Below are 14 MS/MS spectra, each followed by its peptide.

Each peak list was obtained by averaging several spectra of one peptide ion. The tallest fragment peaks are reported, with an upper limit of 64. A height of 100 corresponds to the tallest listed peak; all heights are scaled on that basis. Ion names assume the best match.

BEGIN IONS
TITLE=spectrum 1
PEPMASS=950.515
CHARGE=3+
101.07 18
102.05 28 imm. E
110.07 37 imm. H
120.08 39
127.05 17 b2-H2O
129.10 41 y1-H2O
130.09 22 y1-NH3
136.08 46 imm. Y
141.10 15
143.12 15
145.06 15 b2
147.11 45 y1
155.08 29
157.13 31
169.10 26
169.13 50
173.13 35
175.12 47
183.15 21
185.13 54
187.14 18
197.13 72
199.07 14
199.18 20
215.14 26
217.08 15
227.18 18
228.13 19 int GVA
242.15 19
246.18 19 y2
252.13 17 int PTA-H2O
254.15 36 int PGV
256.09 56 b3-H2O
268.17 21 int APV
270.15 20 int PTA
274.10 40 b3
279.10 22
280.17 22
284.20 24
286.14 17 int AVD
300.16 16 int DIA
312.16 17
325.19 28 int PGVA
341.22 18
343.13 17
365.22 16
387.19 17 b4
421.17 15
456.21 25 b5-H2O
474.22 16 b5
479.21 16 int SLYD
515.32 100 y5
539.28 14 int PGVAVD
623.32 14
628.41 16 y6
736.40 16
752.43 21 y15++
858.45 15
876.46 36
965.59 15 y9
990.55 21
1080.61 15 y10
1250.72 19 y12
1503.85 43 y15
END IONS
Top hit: GSELSLYDIAPVTPGVAVDLSHIPTAVK [0.90]

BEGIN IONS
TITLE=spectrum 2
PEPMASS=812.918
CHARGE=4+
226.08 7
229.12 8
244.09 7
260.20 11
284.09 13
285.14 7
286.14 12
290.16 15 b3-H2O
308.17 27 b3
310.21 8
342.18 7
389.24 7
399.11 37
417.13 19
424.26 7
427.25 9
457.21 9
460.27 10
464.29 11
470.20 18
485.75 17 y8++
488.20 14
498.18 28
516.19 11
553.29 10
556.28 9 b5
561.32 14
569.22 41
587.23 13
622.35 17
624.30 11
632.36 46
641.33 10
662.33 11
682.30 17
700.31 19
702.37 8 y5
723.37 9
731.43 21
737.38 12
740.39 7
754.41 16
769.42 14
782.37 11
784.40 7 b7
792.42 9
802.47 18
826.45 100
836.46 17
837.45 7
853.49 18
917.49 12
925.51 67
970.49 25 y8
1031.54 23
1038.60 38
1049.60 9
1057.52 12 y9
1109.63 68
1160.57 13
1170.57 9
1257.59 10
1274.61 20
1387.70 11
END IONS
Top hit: GLHFTLDYPELLTHSGPSILSPGNHYINR [0.90]

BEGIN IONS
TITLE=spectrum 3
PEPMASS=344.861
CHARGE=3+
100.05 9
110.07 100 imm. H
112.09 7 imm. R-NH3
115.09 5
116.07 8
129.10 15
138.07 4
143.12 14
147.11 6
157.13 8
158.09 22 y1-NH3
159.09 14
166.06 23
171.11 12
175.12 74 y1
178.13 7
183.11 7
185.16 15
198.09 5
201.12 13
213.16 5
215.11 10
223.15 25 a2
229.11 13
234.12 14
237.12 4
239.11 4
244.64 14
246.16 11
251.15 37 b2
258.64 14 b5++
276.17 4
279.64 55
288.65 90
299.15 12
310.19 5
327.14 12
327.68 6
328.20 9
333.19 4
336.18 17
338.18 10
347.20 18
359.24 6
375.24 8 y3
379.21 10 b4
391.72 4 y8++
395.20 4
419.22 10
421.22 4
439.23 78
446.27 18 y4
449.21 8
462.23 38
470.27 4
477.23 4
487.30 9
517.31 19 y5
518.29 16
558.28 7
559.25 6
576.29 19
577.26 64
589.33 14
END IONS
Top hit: HIAGHAASLR [0.99]

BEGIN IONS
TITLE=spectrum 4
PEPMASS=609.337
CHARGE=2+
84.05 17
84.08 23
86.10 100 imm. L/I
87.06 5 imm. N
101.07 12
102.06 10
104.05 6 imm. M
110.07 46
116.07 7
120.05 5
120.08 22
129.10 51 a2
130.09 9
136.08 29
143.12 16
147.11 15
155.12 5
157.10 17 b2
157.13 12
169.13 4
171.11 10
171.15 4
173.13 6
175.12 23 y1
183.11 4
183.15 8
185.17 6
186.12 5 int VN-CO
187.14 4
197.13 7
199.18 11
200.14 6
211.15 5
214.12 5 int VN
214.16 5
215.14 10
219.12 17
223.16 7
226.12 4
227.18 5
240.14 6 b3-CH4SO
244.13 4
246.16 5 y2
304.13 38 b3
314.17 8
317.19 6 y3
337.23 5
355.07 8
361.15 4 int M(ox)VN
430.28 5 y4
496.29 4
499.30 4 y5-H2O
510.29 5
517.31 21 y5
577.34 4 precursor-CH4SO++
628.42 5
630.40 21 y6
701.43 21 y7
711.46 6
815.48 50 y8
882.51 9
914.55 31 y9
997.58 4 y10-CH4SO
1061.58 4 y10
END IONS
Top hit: GVM(ox)VNALSLAAR [0.99]

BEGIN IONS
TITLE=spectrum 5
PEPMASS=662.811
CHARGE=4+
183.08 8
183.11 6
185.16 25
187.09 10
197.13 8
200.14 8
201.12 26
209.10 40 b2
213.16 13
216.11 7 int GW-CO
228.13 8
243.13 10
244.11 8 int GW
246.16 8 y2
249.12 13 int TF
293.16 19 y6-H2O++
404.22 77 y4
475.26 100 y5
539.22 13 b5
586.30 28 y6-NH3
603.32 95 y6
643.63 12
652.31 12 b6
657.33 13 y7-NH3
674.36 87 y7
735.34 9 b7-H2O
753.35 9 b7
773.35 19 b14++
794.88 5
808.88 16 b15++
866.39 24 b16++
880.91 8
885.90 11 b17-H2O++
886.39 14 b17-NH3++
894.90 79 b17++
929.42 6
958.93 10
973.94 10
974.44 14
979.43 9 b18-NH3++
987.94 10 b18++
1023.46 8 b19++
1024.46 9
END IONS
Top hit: HADNTLTFGPRDGYADGWAQAGTAR [0.99]

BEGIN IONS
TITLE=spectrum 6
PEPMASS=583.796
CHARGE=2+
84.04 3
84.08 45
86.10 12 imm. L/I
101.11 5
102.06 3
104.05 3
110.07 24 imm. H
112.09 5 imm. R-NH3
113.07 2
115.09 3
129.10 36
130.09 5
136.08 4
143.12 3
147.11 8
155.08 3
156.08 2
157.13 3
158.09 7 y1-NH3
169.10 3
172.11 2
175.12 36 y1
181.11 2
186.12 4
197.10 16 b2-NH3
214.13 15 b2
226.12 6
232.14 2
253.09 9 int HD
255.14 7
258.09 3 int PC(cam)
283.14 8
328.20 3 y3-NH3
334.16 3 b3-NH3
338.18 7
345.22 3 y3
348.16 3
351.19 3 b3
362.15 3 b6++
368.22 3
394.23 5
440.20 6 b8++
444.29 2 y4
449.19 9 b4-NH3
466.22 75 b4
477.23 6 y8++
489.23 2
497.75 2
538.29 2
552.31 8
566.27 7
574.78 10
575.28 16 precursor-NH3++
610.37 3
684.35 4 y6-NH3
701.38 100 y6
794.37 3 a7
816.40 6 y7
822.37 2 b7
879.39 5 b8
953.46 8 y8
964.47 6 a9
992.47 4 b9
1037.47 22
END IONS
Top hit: GRHDPC(cam)VGIR [0.99]

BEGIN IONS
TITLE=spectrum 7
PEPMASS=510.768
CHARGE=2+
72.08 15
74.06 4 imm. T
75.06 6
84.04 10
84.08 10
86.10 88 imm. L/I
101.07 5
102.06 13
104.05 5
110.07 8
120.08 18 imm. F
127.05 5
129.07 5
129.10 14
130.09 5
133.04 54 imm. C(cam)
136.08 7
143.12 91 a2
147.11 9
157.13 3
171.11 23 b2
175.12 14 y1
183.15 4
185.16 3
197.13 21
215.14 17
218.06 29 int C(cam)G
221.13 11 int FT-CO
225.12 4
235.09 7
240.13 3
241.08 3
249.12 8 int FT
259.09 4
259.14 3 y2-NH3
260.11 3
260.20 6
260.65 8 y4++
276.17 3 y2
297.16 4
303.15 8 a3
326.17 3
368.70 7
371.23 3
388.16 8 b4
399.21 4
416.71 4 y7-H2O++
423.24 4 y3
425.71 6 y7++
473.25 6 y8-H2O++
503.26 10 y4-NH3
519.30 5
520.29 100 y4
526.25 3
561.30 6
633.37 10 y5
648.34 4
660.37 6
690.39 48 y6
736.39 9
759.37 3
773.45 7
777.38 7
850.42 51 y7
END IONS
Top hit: GIC(cam)GLPFTR [0.99]

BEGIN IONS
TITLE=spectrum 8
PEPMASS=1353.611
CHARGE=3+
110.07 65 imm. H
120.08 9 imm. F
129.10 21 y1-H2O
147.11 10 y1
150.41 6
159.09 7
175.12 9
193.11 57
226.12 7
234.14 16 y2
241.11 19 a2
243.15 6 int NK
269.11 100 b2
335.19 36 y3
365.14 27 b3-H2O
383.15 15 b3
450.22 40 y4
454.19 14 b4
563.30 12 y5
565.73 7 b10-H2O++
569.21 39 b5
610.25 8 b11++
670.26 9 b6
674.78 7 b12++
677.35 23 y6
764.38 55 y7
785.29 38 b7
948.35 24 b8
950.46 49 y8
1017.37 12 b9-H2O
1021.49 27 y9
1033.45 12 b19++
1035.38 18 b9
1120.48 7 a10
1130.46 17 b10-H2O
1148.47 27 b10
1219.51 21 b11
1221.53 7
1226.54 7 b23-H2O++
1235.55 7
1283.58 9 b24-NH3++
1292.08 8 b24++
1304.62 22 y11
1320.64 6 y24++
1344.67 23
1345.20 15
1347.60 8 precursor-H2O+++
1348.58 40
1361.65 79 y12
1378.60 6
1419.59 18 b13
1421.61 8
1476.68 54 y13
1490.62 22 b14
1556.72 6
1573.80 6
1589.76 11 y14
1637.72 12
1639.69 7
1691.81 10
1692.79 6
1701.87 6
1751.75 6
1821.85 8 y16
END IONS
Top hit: HMNADTDYSIAEAAFNKGETAMTIN(deam)GPWAWSNIDTSK [0.99]

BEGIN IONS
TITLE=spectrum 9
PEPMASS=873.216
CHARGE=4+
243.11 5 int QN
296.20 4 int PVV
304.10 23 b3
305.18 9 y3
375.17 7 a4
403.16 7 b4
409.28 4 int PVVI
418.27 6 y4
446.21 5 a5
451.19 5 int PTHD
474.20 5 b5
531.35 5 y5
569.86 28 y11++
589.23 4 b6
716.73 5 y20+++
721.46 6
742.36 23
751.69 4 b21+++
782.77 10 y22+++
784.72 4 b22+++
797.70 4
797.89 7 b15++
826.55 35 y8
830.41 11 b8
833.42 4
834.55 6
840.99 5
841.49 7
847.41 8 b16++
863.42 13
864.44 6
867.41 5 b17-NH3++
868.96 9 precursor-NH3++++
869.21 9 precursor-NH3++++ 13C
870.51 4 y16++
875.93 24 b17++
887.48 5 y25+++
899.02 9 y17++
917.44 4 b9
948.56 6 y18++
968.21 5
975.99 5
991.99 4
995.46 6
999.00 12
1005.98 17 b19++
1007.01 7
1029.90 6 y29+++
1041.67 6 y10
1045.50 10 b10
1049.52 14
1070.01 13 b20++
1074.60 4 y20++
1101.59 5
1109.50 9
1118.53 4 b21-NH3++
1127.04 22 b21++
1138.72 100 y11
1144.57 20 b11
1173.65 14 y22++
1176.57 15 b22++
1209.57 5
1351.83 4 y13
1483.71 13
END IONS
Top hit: GMDVADKISQVPTHDVGPYQNVPSKPVVILSAK [0.99]

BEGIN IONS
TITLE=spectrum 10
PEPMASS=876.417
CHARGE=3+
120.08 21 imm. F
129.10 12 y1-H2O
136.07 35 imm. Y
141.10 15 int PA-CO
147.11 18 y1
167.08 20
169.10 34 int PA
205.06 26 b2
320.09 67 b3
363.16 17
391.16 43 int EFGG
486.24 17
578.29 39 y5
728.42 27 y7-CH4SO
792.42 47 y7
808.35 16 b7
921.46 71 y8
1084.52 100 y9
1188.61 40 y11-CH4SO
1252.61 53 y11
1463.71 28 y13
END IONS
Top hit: GM(ox)DVLEFGGIEPNPAYETLM(ox)NAVK [0.90]

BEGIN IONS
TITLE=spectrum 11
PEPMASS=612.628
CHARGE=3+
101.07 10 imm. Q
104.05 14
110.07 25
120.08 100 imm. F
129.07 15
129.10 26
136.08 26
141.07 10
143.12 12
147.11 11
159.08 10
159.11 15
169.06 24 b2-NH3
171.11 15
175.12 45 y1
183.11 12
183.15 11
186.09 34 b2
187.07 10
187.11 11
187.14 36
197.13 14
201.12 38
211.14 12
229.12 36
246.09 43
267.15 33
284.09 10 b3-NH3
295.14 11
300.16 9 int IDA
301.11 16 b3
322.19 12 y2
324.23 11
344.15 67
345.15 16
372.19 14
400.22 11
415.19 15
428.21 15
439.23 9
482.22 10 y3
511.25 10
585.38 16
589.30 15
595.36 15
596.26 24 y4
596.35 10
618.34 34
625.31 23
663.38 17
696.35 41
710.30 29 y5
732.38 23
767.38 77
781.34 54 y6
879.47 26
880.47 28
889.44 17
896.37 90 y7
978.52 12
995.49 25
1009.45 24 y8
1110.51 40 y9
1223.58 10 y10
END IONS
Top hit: GQDAAGIITIDANNC(cam)FR [0.99]

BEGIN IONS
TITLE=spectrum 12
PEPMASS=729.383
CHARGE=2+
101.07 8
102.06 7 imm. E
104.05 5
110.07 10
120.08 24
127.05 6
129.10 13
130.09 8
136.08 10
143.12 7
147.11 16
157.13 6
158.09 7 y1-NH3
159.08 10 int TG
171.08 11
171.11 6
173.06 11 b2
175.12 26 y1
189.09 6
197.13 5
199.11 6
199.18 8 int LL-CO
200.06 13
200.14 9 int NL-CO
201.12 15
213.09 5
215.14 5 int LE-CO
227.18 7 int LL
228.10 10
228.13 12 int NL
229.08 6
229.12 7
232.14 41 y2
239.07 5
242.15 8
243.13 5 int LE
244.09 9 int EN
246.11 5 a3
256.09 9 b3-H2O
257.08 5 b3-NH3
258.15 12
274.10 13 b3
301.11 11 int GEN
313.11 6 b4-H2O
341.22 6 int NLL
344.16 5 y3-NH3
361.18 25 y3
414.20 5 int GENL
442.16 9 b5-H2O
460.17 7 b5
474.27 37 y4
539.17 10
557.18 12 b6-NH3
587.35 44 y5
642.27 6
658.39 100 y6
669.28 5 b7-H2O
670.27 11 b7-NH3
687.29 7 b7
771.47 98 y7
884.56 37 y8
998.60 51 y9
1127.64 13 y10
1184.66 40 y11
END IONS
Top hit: GN(deam)TGENLLALLEGR [0.99]

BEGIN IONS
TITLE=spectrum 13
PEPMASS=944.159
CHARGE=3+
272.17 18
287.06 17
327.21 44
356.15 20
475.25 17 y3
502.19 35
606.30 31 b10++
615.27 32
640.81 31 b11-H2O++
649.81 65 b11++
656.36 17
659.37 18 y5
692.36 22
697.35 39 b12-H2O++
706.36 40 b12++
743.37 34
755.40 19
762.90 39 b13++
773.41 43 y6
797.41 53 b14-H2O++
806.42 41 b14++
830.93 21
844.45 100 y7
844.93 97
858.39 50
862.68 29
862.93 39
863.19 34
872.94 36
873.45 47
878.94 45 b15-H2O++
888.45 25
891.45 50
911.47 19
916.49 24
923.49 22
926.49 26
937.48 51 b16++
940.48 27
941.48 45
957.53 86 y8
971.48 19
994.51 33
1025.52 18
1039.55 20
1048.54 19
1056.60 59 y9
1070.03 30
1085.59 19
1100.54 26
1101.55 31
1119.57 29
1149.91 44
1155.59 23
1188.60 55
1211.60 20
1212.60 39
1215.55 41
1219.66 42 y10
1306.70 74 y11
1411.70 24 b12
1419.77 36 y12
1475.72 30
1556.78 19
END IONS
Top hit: HNERLEFLGDSILSYVIANALYHR [0.98]

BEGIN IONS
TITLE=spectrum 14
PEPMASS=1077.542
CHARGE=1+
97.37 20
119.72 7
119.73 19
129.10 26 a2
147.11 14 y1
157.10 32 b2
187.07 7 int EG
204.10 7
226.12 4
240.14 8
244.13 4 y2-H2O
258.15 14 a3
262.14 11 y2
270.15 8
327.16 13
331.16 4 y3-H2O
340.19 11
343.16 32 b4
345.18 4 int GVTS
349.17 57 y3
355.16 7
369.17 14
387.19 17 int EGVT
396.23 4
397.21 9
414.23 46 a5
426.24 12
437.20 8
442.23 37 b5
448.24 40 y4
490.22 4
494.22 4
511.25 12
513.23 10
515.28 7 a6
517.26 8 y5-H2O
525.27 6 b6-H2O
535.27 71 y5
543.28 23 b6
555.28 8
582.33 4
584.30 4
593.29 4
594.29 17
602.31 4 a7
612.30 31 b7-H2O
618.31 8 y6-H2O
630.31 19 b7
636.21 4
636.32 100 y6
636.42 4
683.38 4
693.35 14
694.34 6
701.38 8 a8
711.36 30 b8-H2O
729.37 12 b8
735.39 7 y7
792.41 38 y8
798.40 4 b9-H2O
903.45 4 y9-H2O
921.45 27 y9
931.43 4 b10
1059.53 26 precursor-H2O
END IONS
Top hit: GVEGVTSVSDK [0.99]

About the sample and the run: The origin of the sample is Escherichia coli. Fragmented by HCD.